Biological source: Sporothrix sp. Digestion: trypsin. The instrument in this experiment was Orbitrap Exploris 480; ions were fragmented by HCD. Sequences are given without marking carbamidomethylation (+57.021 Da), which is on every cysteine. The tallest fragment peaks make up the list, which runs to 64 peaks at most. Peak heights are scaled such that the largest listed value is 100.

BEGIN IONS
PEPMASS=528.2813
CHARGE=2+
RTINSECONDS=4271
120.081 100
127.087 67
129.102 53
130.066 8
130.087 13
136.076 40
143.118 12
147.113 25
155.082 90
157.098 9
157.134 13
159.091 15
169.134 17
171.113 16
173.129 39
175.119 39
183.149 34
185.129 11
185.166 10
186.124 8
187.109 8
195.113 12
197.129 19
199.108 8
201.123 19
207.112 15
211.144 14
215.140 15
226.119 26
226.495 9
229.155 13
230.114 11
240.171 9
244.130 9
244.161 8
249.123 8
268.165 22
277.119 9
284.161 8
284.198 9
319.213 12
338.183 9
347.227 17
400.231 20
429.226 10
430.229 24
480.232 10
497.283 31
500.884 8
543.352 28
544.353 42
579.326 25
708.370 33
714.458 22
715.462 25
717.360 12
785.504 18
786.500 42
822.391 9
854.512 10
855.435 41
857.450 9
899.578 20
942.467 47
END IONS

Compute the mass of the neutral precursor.
1054.548 Da, found by subtracting 1.00728 from the m/z and multiplying the difference by 2.

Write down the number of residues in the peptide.
A total of 8 residues.

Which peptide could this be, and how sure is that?
LSFEQLYR
Match confidence: secure, 99%
Next best: n/a

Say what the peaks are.
y1+: 175.119
y2+: 338.183
y4+: 579.326
y5+: 708.370
y6+: 855.435
y7+: 942.467
b2+: 201.123
a2+: 173.129
imm F: 120.081
imm Y: 136.076